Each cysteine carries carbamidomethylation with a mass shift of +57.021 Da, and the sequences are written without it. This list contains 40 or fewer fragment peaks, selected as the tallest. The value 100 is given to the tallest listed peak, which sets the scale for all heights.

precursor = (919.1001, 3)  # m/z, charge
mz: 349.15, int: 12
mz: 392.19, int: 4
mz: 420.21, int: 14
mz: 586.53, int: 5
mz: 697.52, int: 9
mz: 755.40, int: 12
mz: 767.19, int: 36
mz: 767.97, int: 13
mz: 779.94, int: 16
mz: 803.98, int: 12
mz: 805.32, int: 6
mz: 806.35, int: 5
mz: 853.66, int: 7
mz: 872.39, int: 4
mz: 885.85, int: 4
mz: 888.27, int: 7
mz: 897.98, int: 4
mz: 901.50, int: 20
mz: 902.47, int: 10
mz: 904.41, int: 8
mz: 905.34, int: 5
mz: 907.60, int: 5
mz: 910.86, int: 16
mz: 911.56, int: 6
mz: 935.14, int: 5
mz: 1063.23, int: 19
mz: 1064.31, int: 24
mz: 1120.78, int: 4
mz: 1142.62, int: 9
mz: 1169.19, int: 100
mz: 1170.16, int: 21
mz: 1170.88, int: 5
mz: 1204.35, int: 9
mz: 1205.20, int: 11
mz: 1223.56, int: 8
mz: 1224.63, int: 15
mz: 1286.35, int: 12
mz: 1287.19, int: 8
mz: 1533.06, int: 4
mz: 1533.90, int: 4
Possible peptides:
#1 GQYAPNPCGYDPYTPQQVGHPRPR - 0.90
Formula: C121H175N37O36S; Error: +2.3 ppm; Intensity explained: 24%; Bonds covered: 6 of 23; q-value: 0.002; Protein: Putative ABC transporter (H641_02377, U1GM24); Species: Cutibacterium granulosum; Residues whose order the peaks leave open: G1-Y3, P5-N6, P7-C8, G9-D11, P12-T14, P15-R24
Ions assigned: {"349.15": "b3", "392.19": "a4", "420.21": "b4", "586.53": "y10++", "767.19": "y13++", "888.27": "b8", "1063.23": "y18++", "1204.35": "y21++", "1223.56": "b11", "1533.06": "y13", "1533.90": "y13 isotope"}

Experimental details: Sampled organism(s): Cutibacterium granulosum DSM 20700. Digestion enzyme: trypsin. Spectra from Orbitrap Fusion Lumos, fragmentation method CID. Fragment m/z values are accurate only to about 0.5.